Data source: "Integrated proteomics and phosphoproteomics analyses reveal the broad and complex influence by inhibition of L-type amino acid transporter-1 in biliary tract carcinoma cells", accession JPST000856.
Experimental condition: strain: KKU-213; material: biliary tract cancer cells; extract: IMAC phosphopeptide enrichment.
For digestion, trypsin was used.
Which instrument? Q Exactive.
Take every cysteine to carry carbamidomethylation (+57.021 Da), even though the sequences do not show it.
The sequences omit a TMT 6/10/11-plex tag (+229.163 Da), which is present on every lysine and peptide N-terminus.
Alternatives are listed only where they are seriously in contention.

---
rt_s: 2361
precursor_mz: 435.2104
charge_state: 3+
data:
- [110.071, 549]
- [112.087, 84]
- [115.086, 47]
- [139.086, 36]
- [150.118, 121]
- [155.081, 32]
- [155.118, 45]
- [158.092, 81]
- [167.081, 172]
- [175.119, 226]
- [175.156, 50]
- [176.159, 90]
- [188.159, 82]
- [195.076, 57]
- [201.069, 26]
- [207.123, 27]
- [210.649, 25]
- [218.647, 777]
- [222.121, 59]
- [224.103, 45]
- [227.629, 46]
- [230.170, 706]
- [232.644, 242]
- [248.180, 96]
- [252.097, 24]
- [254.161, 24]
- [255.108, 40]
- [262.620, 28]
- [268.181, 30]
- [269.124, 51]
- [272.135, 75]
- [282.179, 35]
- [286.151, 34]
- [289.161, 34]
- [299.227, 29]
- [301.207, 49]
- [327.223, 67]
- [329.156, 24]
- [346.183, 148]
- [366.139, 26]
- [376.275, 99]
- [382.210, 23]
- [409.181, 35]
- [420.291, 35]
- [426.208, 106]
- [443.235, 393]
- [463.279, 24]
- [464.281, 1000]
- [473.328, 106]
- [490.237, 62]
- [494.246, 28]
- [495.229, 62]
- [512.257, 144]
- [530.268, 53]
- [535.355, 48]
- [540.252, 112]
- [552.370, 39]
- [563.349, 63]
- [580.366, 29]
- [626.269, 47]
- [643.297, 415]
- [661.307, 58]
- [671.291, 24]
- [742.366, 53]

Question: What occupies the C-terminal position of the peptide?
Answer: Arginine, i.e. R.

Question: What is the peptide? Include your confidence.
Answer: PHVMS[+79.9663]PGNR
Confidence in the match: confident

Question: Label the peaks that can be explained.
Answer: y1 at 175.119 | y2 at 289.161 | y3 at 346.183 | y4 at 443.235 | y4^2+ at 222.121 | b1 at 327.223 | b2 at 464.281 | b2^2+ at 232.644 | b3 at 563.349 | b3^2+ at 282.179 | y1-NH3 at 158.092 | y2-NH3 at 272.135 | y3-NH3 at 329.156 | y4-NH3 at 426.208 | y5-H3PO4 at 512.257 | y6-H3PO4 at 643.297 | y7-H3PO4 at 742.366 | b5-H3PO4^2+ at 382.210 | a1 at 299.227 | a3 at 535.355 | internal-PG at 155.081 | internal-PGN at 269.124 | imm. H at 110.071 | imm. R-NH3 at 112.087 | tag ion at 230.170

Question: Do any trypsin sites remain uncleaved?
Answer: Missed cleavages: none.

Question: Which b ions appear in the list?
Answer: b1, b2 and b3.

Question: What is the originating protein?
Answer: Atrophin-1 (ATN1, P54259), residues 892 to 900.